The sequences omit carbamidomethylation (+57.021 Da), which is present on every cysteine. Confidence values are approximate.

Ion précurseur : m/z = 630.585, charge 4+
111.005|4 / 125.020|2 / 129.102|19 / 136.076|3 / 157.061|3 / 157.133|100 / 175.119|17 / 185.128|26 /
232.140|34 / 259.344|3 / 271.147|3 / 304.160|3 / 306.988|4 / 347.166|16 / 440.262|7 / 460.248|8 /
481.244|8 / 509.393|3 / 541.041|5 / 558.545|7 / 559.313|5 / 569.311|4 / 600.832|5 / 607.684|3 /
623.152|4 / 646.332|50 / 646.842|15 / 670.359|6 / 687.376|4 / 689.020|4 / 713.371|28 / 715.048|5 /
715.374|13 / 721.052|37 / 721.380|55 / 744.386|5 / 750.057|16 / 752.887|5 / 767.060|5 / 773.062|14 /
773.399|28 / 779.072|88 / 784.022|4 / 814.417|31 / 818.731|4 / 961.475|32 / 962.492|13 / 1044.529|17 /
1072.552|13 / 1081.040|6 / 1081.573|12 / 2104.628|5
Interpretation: AISSPTVSRLTDTTKFTGSHKER
Reliability: 0.99
PTMs: none; Formula: C107H179N33O37; Share of listed intensity explained: 65%; Bond coverage: 11 of 22; Taxon: Homo sapiens; Observed mass: 2518.311 Da; Order taken from the database: A1-I2, P5-D12, T13-K15, G18-S19
Labelled peaks: 157.133 [a2]; 175.119 [y1]; 185.128 [b2]; 304.160 [y2]; 481.244 [y8^2+]; 569.311 [y4]; 646.332 [y11^2+]; 713.371 [y6]; 721.052 [y19^3+]; 721.380 [y19^3+ M+1]; 750.057 [y20^3+]; 779.072 [y21^3+]; 814.417 [y7]; 961.475 [y8]; 1044.529 [b20^2+]; 1072.552 [y9-17]

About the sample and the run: The biological source of the sample is Homo sapiens. Peptides were produced with trypsin as the protease. Tandem mass spectra were obtained by HCD.